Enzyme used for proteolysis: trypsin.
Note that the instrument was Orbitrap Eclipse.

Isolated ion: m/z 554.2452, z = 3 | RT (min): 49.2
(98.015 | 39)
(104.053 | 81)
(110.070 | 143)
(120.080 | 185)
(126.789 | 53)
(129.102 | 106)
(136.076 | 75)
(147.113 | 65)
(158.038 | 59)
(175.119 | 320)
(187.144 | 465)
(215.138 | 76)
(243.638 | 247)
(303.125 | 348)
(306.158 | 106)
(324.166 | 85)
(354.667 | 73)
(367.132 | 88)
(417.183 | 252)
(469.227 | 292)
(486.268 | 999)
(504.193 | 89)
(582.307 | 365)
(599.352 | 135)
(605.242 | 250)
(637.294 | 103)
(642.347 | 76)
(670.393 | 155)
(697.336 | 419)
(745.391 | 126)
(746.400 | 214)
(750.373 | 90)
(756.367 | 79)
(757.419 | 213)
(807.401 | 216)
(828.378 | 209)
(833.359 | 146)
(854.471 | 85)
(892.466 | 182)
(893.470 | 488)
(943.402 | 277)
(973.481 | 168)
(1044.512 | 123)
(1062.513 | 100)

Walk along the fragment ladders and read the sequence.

Precursor m/z 554.2452, charge 3+, neutral mass 1659.714 Da.

y fragments, read from the C-terminus, starting with one water and one proton (19.018):
y1 175.119: +156.101 = R
y2 306.158: +131.039 = M
y3 469.227: +163.069 = Y
y4 582.307: +113.080 = L/I
y5 697.336: +115.029 = D
y6 828.378: +131.042 = M
y7 943.402: +115.024 = D
Taking the last y ion from MH+ leaves 717.32 = a stretch that the mass alone does not identify

b ions: N-terminus first, starting mass one proton (1.007):
b ion 605.242: +604.235 = a stretch that the mass alone does not identify
b ion 833.359: +228.117 = a gap that could be D + L/I, or E + V

Between the cleavages of b 605.242 and y 943.402, by the precursor mass: 113.08 = L/I

These singly charged ions give only part of the sequence: (604.235 Da)LDMDLYMR. L is written for L/I.

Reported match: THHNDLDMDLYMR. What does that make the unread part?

Gap 604.235 -> THHND (604.235)
The peptide's calculated mass is 1659.713 Da.

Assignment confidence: high, 99%
Assigned peaks: {"y1+": 175.119, "y2+": 306.158, "y3+": 469.227, "y4+": 582.307, "y5+": 697.336, "y6+": 828.378, "y7+": 943.402, "b5+": 605.242, "b5++": 303.125, "b7+": 833.359, "b7++": 417.183, "int(HHND)": 504.193, "imm. M": 104.053, "imm. H": 110.070, "imm. Y": 136.076}